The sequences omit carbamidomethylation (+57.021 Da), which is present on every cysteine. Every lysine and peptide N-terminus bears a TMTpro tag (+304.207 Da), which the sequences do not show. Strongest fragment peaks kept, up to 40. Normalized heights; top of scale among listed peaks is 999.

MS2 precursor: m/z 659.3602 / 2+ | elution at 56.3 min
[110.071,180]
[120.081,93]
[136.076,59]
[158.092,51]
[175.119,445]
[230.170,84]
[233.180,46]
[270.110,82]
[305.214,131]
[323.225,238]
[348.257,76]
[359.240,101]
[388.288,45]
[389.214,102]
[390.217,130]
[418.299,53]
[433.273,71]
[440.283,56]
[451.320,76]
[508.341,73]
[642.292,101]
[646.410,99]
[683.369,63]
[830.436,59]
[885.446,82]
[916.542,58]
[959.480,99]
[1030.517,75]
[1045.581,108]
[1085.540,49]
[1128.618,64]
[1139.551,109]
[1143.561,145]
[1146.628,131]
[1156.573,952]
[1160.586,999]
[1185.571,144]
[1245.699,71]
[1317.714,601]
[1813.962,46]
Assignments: 175.119: y(1) +R, 359.240: y(3) +AL, 885.446: y(7), 433.273: b(1) +Q, 683.369: b(3) +YS, 830.436: b(4) +F, 959.480: b(5) +E, 1030.517: b(6) +A, 158.092: y(1)-NH3, 1317.714: prec, 120.081: imm(F), 136.076: imm(Y), 305.214: tag ion
Candidate sequences: {"QYSFEALR": "99%"}
Elemental formula: C54[13C]7H93N13[15N]2O17
Theoretical neutral mass: 1316.7049 Da
Error: +0.7 ppm
Protein: RCG37902 (Lrrc8b, A6K5Q4)
Location: 344-351

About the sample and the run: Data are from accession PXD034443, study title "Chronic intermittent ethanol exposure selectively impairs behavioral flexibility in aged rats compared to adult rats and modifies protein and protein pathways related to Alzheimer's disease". The analysed material came from Rattus norvegicus. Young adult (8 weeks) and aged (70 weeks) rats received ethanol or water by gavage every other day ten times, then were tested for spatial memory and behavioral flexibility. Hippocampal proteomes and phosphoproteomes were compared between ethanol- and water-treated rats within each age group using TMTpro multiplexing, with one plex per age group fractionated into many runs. Conditions of this sample: material: hippocampus; time: aged (70 weeks old at start); tmt mix: ethanol gavage and water gavage rats; fraction: 2. Enzymatic digestion was performed using trypsin. Spectra from Q Exactive HF.